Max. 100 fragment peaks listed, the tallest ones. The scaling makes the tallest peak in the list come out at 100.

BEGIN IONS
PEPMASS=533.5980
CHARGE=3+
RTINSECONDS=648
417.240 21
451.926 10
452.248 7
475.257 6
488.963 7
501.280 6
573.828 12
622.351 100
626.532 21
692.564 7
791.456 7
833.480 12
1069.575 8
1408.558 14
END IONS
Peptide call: IVS(ph)AILRAPS(ph)AQGR
P(correct): 60%
Precursor neutral mass: 1597.772 Da
Matched peaks:
b7++	417.240
b9++	501.280
b7+	833.480

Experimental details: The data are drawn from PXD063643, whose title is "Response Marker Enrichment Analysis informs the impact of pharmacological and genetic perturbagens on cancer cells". Species: Homo sapiens. The digest was prepared with trypsin. The instrument used was Q Exactive.